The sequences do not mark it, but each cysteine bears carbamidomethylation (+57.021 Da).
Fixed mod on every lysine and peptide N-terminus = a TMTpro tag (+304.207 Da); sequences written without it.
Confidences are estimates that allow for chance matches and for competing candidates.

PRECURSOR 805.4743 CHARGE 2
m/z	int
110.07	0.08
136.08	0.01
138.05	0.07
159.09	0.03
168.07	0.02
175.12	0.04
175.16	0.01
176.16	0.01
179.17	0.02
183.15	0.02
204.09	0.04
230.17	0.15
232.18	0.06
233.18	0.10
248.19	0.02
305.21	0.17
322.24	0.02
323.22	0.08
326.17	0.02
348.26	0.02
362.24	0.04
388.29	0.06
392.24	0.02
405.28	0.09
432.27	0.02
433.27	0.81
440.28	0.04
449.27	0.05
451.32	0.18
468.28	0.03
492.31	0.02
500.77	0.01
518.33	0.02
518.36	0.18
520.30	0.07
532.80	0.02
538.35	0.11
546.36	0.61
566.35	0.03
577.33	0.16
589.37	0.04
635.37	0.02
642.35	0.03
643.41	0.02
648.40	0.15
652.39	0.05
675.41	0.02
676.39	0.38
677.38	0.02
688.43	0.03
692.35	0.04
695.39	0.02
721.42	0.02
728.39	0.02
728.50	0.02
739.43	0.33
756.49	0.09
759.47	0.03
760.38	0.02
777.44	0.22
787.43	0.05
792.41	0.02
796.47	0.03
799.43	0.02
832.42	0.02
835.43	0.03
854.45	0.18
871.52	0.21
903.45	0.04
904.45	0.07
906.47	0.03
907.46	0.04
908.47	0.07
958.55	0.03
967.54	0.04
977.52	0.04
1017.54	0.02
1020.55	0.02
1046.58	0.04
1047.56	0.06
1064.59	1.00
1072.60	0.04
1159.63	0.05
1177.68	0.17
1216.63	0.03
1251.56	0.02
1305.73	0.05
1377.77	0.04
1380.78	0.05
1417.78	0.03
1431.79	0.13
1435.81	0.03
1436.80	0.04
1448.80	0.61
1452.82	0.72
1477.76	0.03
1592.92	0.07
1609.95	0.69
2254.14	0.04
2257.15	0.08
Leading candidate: QIPIDSNSK
Est. probability: 99%
Close rivals: none in contention
Theoretical neutral mass: 1608.9332 Da; Error: +0.5 ppm; Explained intensity: 52%; Backbone bonds with an ion: 8 of 8; Order not shown by the fragments: none
Peak identities: 305.21 (tag ion), 326.17 (int. PID), 405.28 (a1), 433.27 (b1), 451.32 (y1), 518.36 (a2), 532.80 (y7^2), 538.35 (y2), 546.36 (b2), 635.37 (y3-17), 643.41 (b3), 652.39 (y3), 721.42 (y4-18), 728.50 (a4), 739.43 (y4), 756.49 (b4), 796.47 (parent-18^2), 854.45 (y5), 871.52 (b5), 958.55 (b6), 967.54 (y6), 1046.58 (y7-18), 1047.56 (y7-17), 1064.59 (y7), 1072.60 (b7), 1159.63 (b8), 1177.68 (y8), 1609.95 (parent)

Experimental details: Organism(s): Rattus norvegicus. Experimental condition: material: hippocampus; time: aged (70 weeks old at start); tmt mix: ethanol gavage and water gavage rats; fraction: 4. Protease used: trypsin. Data acquired on Q Exactive HF.